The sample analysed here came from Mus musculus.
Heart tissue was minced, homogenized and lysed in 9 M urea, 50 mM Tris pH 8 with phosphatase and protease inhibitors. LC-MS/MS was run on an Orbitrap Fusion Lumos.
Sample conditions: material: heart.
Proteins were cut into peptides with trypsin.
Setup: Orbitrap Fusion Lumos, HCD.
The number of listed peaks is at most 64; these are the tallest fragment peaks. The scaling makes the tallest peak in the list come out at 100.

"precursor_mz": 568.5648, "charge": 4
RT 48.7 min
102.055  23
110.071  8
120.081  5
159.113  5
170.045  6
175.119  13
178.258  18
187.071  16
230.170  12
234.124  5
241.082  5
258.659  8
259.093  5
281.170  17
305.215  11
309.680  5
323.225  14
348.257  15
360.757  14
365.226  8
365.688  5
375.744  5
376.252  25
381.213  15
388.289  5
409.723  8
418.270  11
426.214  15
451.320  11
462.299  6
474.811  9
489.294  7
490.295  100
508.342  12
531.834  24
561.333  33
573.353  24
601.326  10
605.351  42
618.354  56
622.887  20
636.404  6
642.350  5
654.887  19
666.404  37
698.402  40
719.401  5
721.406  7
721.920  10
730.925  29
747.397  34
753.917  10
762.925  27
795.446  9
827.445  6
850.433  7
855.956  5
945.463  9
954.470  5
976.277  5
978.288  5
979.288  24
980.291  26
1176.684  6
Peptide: [TMTpro]-ANAGEESVM[Oxidation]NLDK[TMTpro]LR
P(correct): 0.99
Modified residues: a TMTpro tag on the N-terminus, oxidation on M9 and a TMTpro tag on K13; Molecular formula: C83[13C]14H165N23[15N]4O32S; Share of listed intensity explained: 70%; Bond coverage: 13 of 14; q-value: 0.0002; From protein: Succinate dehydrogenase [ubiquinone] flavoprotein subunit, mitochondrial (Sdha, Q8K2B3); Location: 486-500; Species: Mus musculus; Observed mass: 2270.230 Da; Order taken from the database: K13-L14
Peak assignments: 102.055 -> imm(E); 175.119 -> y1; 187.071 -> int(GE); 241.082 -> int(EE-H2O); 259.093 -> int(EE); 305.215 -> cleaved tag; 348.257 -> a1; 360.757 -> y3 2+; 376.252 -> b1; 418.270 -> y4 2+; 462.299 -> a2; 474.811 -> y5 2+; 490.295 -> b2; 531.834 -> y6 2+; 561.333 -> b3; 573.353 -> y7-CH4SO 2+; 601.326 -> b4-NH3; 605.351 -> y7 2+; 618.354 -> b4; 622.887 -> y8-CH4SO 2+; 654.887 -> y8 2+; 666.404 -> y9-CH4SO 2+; 698.402 -> y9 2+; 719.401 -> a5; 730.925 -> y10-CH4SO 2+; 747.397 -> b5; 753.917 -> y10-H2O 2+; 762.925 -> y10 2+; 795.446 -> y11-CH4SO 2+; 827.445 -> y11 2+; 855.956 -> y12 2+; 945.463 -> b7-H2O